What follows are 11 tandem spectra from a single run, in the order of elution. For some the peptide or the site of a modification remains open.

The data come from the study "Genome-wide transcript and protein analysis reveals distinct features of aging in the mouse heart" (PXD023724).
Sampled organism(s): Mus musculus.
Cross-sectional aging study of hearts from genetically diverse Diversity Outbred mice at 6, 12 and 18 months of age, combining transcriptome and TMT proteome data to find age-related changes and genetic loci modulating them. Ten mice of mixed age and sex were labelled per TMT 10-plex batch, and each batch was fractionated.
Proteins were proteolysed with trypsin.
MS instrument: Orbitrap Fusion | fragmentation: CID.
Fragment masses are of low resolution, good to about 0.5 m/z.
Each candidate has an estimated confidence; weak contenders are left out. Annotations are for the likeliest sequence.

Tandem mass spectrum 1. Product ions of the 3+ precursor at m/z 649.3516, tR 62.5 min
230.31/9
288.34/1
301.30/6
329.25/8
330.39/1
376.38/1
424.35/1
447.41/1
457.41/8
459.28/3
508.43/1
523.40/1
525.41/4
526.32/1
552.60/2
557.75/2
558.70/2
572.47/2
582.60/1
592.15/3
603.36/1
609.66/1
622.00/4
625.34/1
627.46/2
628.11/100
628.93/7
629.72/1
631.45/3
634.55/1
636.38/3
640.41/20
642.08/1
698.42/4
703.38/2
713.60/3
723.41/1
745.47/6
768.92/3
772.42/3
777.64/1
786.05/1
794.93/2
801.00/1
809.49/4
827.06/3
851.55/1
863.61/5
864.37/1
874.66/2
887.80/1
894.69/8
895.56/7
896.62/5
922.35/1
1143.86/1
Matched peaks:
y3	636.38
y9^2	640.41
y11^2	745.47
y12^2	809.49
b1	329.25
b2	457.41
y9-H2O^2	631.45
a1	301.30
What it could be:
- [+229.1629]-VQPIYGGTNEIM[+15.9949]K[+229.1629] with a sodium ion in place of a proton (+21.982 Da) (unlocalised) | probable

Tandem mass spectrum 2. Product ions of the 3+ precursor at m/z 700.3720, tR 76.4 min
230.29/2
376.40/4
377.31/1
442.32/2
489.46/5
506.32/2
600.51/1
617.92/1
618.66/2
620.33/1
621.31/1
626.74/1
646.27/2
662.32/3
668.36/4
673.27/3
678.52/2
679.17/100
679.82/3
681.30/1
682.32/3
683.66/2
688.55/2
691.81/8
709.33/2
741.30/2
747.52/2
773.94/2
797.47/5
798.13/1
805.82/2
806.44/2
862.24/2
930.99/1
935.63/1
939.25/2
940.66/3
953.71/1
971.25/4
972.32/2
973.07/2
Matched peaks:
y1	376.40
y2	489.46
b2	506.32
What it could be:
- [+229.1629]-M[+15.9949]EPAVSSQAAIEELK[+229.1629] and a sodium ion in place of a proton (+21.982 Da), position not fixed by the fragments | uncertain

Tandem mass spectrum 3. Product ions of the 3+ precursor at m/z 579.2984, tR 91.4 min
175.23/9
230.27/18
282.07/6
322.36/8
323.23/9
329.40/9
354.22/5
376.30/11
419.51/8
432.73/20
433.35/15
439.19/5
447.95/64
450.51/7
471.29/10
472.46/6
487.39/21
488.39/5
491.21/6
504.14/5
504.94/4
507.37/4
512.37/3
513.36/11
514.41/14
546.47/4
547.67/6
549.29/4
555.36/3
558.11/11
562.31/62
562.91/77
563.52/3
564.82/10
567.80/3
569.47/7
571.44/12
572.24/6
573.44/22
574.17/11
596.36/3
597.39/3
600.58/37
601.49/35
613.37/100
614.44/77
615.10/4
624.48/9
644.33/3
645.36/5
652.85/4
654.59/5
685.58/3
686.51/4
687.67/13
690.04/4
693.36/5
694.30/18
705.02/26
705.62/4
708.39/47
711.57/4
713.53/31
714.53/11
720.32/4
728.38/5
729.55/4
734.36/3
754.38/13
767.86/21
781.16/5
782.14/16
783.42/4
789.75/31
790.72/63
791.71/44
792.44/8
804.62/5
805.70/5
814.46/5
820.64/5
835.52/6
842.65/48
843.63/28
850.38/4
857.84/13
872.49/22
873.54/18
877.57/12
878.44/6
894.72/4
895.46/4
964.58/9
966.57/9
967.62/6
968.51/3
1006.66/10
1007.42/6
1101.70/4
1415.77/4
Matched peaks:
y1	175.23
y2	322.36
y4	613.37
y7^2	447.95
y8^2	512.37
b1	329.40
b3	487.39
b4	600.58
b5	713.53
b6	842.65
b9^2	562.31
y3-NH3	433.35
y4-NH3	596.36
a5	685.58
precursor-H2O^3	573.44
b3 13C	488.39
b5 13C	714.53
b6 13C	843.63
What it could be:
- [+229.1629]-VTGLIEGSDYQFR + a sodium ion in place of a proton (+21.982 Da) (site open) | probable

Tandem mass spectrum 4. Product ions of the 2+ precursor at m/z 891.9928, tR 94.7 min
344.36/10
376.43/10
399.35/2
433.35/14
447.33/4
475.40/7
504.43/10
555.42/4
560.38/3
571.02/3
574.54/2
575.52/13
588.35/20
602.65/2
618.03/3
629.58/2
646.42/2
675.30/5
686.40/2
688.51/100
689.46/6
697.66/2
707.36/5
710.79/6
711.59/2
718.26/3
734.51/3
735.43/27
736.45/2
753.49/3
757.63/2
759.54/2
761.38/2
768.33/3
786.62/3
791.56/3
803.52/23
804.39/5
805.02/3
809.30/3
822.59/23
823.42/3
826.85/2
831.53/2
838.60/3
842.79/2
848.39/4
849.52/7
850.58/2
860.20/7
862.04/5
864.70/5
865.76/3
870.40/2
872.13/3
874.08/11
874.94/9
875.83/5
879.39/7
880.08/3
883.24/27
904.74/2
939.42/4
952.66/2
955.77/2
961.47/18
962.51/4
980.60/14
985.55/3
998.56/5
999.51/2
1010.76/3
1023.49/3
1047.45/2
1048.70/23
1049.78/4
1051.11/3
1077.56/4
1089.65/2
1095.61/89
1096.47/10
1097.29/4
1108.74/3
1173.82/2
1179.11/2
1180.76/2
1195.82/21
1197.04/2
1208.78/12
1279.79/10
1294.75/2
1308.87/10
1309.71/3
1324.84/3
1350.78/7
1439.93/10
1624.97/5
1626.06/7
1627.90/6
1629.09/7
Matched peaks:
y1	376.43
y2	433.35
y3	504.43
y4	575.52
y5	688.51
y6	803.52
y7	904.74
y8	961.47
y9	1048.70
y10	1195.82
y11	1308.87
y12	1439.93
b1	344.36
b2	475.40
b3	588.35
b4	735.43
b5	822.59
b7	980.60
b8	1095.61
b9	1208.78
b10	1279.79
b11	1350.78
y6-NH3	786.62
b8-H2O	1077.56
a2	447.33
a3	560.38
a7	952.66
a9	1180.76
precursor-H2O^2	883.24
y5 13C	689.46
b4 13C	736.45
y6 13C	804.39
b5 13C	823.42
y9 13C	1049.78
b8 13C	1096.47
y11 13C	1309.71
What it could be:
- [+229.1629]-NMLFSGTN[+0.9840]IAAGK[+229.1629] | secure
Elemental formula: C73[13C]8H133N17[15N]2O23S
Theoretical neutral mass: 1781.9752 Da
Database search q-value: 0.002

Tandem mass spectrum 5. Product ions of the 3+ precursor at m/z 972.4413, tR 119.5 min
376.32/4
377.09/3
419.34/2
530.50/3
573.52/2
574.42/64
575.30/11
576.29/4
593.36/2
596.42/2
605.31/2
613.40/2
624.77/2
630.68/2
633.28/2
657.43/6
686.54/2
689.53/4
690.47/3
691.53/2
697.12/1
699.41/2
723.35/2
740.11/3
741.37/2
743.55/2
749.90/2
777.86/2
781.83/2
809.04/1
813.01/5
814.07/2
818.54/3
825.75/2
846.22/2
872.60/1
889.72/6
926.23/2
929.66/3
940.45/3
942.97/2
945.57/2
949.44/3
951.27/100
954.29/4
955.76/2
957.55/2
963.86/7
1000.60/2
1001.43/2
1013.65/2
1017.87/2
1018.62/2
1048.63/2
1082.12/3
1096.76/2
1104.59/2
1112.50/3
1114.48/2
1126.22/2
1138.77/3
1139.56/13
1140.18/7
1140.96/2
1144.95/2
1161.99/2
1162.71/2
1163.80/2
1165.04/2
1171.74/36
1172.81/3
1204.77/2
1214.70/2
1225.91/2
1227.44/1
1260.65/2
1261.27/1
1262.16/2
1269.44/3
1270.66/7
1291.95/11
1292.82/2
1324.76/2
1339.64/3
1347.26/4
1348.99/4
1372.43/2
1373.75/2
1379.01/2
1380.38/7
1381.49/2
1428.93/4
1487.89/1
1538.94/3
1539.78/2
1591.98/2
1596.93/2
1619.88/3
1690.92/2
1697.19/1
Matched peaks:
y1	376.32
y3	574.42
y4	689.53
y5	818.54
y6	889.72
y9	1291.95
y10	1428.93
y11	1591.98
b3	593.36
b6	1013.65
b7	1112.50
b11^2	813.01
b13^2	949.44
b17^2	1171.74
b13-H2O^2	940.45
y3 13C	575.30
y9 13C	1292.82
What it could be:
- [+229.1629]-M[+15.9949]SEMC[+57.0215]EVLVYDSWEAEDPTK[+229.1629] with a sodium ion in place of a proton (+21.982 Da) (unlocalised) | probable

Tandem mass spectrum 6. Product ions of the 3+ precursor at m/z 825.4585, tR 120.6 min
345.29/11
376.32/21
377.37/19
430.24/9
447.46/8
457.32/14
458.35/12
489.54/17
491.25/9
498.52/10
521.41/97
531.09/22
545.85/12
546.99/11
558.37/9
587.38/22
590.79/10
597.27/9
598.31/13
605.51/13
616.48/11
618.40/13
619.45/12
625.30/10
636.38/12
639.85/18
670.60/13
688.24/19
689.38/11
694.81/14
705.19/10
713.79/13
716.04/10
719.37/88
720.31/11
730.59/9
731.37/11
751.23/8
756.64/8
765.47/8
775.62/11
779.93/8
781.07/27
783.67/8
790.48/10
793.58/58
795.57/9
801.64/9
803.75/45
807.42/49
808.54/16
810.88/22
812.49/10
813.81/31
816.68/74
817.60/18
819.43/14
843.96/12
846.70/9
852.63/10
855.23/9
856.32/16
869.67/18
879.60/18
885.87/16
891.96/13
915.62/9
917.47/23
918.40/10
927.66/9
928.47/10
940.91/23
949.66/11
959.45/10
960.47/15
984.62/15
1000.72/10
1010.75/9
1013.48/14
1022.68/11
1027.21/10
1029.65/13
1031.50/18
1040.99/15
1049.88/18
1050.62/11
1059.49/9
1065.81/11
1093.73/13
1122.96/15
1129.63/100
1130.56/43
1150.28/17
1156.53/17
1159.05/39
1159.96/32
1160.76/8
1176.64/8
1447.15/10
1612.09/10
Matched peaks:
y1	376.32
y2	489.54
y5	812.49
y16^2	1065.81
b1	345.29
b3	587.38
b5	816.68
b6	915.62
y3-H2O	558.37
y5-NH3	795.57
a2	430.24
b5 13C	817.60
What it could be:
- [+229.1629]-DLETQVIQLNEQVHSLK[+229.1629] and a sodium ion in place of a proton (+21.982 Da), position not fixed by the fragments | probable

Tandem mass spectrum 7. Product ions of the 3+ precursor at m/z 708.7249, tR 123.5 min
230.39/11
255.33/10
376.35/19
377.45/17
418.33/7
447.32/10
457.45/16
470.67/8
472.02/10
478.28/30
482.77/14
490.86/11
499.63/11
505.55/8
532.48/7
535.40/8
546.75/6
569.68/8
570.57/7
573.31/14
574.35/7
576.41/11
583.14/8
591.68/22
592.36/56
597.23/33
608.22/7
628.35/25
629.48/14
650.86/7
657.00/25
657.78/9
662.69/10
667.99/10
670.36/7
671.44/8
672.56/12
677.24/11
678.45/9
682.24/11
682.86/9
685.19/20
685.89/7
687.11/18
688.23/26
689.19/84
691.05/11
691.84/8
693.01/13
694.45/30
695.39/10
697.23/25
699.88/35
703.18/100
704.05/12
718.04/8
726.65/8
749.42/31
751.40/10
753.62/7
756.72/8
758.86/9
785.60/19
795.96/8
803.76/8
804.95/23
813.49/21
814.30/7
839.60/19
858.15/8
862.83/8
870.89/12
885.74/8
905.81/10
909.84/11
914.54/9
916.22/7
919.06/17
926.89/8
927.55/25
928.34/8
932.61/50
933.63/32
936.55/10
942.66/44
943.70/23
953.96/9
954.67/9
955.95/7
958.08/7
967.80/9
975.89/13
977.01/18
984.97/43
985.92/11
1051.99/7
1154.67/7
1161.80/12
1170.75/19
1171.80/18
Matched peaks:
y5	573.31
y6	672.56
y7	785.60
y8	932.61
b3	628.35
b6	942.66
b8^2	597.23
b9^2	670.36
b15^2	975.89
b10-H2O^2	718.04
b5 or y14^2	813.49
precursor-H2O^3	703.18
y8 13C	933.63
b6 13C	943.70
What it could be:
- [+229.1629]-LREGQEVEFLVTSLPR, carrying a sodium ion in place of a proton (+21.982 Da) at an undetermined site | probable

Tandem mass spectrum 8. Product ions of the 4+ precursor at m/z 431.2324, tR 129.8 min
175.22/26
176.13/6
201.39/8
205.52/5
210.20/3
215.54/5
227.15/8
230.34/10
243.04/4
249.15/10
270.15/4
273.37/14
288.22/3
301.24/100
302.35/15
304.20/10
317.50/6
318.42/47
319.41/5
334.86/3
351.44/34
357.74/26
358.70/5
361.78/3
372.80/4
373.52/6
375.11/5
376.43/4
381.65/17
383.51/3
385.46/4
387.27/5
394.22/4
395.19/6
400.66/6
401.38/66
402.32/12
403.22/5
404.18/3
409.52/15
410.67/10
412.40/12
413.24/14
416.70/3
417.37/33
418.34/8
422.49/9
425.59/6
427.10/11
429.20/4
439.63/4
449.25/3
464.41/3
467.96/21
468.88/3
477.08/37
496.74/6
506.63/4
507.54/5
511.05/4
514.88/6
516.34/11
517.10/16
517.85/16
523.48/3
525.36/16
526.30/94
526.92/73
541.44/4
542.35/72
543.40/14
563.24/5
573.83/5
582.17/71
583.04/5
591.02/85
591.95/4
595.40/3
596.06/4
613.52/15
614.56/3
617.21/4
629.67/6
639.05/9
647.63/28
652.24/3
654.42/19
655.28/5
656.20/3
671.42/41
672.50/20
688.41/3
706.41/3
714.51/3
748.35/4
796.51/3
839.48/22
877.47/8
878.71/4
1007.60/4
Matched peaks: none made
What it could be: unidentified

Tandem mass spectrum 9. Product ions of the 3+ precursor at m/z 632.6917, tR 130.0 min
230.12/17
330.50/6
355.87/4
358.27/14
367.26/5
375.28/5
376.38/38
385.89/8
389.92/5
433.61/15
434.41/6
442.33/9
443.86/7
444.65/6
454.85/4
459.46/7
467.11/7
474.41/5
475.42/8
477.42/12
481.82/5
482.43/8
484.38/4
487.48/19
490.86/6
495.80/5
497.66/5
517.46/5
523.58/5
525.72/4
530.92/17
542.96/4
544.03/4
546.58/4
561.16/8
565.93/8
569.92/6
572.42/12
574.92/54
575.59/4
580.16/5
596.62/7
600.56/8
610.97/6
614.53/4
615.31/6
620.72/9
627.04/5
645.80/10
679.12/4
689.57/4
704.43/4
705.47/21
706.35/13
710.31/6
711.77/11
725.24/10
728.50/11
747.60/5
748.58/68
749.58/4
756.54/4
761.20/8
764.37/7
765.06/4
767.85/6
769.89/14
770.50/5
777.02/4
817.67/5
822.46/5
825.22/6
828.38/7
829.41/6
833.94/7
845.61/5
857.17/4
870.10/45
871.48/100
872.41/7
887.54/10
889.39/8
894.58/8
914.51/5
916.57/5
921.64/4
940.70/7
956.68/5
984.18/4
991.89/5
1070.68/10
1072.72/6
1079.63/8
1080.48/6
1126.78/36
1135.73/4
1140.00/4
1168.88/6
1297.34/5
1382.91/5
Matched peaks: none made
What it could be: no reliable match

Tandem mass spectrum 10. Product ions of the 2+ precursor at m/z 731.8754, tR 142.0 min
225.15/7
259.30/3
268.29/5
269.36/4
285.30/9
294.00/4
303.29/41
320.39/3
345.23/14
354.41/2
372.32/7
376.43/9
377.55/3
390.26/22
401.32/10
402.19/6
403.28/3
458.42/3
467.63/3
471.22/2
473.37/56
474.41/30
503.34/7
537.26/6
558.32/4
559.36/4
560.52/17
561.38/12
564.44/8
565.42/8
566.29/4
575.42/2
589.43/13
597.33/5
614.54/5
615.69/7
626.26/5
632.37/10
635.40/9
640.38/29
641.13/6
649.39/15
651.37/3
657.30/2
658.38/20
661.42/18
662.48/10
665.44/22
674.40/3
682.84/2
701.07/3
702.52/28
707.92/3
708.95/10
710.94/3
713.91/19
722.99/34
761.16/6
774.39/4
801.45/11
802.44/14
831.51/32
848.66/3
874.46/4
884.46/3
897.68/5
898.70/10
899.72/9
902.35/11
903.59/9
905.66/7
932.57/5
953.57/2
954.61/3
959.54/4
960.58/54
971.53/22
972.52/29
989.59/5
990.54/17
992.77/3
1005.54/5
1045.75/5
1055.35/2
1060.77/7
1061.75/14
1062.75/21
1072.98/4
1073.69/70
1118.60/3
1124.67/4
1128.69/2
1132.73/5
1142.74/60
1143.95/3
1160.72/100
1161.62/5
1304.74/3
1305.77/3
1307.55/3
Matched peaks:
y2	303.29
y3	390.26
y4	503.34
y5	632.37
y7	874.46
y8	1005.54
y9	1118.60
b1	345.23
b2	458.42
b3	589.43
b4	702.52
b5	831.51
b6	960.58
b7	1073.69
b8	1160.72
b9^2	649.39
y2-H2O	285.30
b8-H2O	1142.74
a6	932.57
a8	1132.73
precursor-H2O^2	722.99
b8 13C	1161.62
What it could be:
- [+229.1629]-DIMIEELSHF | secure
Elemental formula: C63[13C]4H104N13[15N]O20S
Theoretical neutral mass: 1461.7377 Da
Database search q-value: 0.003
Peptide ends: one end was not made by the enzyme

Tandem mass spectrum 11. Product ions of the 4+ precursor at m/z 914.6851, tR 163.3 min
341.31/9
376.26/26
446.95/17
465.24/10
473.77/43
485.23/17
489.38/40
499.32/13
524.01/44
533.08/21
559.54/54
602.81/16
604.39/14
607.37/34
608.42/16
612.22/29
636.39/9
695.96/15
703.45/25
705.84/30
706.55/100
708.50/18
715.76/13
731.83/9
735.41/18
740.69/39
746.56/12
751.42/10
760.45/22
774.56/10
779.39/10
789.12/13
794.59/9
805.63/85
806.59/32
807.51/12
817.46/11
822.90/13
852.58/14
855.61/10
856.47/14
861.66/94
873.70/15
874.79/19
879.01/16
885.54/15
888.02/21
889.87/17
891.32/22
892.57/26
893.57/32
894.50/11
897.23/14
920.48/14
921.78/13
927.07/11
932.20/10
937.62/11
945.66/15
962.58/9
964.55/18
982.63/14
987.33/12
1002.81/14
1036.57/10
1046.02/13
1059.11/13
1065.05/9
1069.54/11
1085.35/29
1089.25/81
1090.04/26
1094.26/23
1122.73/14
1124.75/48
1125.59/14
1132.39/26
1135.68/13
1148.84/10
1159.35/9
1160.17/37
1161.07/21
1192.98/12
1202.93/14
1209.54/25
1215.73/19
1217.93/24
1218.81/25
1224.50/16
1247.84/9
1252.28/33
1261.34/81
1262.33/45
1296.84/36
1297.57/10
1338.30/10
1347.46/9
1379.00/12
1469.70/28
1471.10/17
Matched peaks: none made
What it could be: unidentified